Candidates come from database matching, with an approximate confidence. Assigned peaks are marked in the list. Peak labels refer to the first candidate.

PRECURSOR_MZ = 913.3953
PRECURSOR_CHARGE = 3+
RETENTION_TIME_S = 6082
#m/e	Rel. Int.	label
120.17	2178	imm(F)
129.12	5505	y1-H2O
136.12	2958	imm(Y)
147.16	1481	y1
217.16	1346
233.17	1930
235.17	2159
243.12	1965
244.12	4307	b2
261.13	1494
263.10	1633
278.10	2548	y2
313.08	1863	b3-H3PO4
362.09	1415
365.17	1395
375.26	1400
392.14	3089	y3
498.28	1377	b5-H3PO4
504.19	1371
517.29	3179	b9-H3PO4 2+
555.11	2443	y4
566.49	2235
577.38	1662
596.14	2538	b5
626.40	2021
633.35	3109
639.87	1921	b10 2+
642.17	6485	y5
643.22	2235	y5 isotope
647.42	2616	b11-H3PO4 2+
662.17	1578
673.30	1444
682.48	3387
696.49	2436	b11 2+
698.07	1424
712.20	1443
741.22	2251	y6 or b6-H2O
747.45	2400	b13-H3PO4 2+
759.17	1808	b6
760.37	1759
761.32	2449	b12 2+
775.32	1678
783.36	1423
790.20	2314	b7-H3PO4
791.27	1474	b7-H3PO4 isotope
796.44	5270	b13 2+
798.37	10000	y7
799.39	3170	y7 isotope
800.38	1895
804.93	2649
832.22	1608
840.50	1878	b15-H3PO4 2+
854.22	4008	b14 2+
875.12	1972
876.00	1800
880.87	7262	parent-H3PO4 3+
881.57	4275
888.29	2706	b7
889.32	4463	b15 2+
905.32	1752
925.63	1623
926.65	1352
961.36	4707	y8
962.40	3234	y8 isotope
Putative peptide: KDS[+79.9663]GQYEKDFLEADAYGVSYNMK
Match probability: 95%
Chemical formula: C117H173N28O44PS
Monoisotopic mass: 2737.1619 Da
Precursor error: +0.8 ppm
Share of listed intensity explained: 65%
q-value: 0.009
Measured neutral mass: 2737.164 Da

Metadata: Digestion: trypsin. MS/MS fragmentation: HCD. Fragments were measured at unit resolution, so match them within 0.5 m/z.